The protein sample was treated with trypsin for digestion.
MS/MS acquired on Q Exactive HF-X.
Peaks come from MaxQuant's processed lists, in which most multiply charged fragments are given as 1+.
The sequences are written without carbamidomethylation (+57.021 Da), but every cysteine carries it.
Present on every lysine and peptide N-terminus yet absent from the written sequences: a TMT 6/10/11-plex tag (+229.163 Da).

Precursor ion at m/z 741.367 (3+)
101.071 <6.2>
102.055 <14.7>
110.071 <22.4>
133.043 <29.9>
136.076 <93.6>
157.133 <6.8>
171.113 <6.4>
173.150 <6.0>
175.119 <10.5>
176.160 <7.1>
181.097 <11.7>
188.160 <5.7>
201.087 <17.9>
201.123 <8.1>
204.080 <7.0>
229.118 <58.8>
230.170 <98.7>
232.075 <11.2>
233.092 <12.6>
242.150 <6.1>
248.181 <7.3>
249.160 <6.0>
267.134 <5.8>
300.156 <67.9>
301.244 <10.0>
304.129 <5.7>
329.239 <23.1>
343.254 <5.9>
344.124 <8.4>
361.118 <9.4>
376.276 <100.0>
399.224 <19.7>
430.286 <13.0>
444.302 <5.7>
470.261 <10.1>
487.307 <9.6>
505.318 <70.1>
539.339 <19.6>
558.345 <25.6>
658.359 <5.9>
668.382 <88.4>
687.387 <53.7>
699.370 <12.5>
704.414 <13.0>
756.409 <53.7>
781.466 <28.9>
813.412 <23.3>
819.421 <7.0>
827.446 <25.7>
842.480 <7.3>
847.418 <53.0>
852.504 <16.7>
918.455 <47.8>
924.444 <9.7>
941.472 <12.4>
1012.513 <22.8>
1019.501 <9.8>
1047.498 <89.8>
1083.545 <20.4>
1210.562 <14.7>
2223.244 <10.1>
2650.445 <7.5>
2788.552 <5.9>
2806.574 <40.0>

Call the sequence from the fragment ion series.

Precursor record: m/z 741.367 | charge 3+ | neutral mass 2221.079 Da.

y series (read from the C-terminus; start 19.018, water plus a proton):
y1 376.276: +357.258 = K(+229.16)
y2 505.318: +129.042 = E
y3 668.382: +163.064 = Y
y4 781.466: +113.084 = L/I
y5 852.504: +71.038 = A
From the end of the y ladder to the whole peptide (MH+): 1369.58 = an unread stretch

b series read N-terminus first; origin at a proton (1.007):
b1 329.239: +328.232 = V with the terminal +229.16
b2 430.286: +101.047 = T
b3 558.345: +128.059 = Q
b4 687.387: +129.042 = E
b5 847.418: +160.031 = C(+57.02)
b6 918.455: +71.037 = A
b7 1047.498: +129.043 = E
b8 1210.562: +163.064 = Y

From b 1210.562, y 852.504 and the neutral mass: 160.03 = C(+57.02)

The matched sequence, VTQECAEYCALYEK, has a theoretical mass of 2221.080 Da. The steps do not tell L from I, so the letters chosen there are not shown by the ladders.

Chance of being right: 99%
Matched peaks:
imm(Q)	101.071
imm(E)	102.055
imm(C(cam))	133.043
imm(Y)	136.076
int(AE)	201.087
int(CA-CO)	204.080
cleaved tag	230.170
int(CA)	232.075
a1	301.244
b1	329.239
int(ECA)	361.118
y1	376.276
b2	430.286
y2-H2O	487.307
y2	505.318
b3	558.345
y3	668.382
b4	687.387
y4	781.466
a5	819.421
b5	847.418
y5	852.504
b6	918.455
a7	1019.501
b7	1047.498
b8	1210.562